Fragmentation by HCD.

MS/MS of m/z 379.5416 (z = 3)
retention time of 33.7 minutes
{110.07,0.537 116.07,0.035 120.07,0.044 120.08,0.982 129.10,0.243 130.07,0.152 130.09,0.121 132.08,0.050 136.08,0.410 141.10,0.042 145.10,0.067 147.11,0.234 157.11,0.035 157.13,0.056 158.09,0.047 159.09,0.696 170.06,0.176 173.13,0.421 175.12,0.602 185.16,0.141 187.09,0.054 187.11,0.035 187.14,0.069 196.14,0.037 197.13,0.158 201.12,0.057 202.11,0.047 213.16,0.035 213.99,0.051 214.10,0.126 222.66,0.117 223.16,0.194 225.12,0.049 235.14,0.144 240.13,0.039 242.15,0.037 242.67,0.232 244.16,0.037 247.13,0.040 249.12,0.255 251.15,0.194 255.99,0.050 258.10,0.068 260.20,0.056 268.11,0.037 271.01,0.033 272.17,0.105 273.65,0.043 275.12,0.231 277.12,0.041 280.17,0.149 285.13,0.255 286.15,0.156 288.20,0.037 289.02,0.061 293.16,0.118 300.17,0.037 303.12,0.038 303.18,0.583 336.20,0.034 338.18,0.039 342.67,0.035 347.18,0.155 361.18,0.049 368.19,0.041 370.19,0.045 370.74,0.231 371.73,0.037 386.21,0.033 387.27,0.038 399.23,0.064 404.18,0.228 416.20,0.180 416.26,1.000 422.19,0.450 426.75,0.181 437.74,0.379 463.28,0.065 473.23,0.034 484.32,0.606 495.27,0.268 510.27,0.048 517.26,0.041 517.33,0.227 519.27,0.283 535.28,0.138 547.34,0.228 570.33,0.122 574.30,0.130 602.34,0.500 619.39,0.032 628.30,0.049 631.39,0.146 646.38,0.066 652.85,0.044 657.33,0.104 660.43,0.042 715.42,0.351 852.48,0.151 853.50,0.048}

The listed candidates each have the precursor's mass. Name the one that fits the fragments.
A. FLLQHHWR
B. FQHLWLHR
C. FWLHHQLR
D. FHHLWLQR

Result: D, FHHLWLQR.

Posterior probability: 99%
Peak identities: 416.26: y_3, 120.08: imm(F), 159.09: imm(W), 175.12: y_1, 303.18: y_2, 110.07: imm(H), 602.34: y_4, 422.19: b_3, 715.42: y_5, 495.27: y_7 2+, 285.13: b_2, 275.12: int(HH), 404.18: b_3-H2O, 251.15: int(HL), 223.16: int(HL-CO), 426.75: y_6 2+, 286.15: y_2-NH3, 852.48: y_6, 535.28: b_4, 293.16: y_4-NH3 2+, 272.17: int(LW-CO), 399.23: y_3-NH3, 361.18: b_5 2+, 158.09: y_1-NH3, 247.13: int(HH-CO), 242.15: int(LQ), 300.17: int(LW), 157.11: y_1-H2O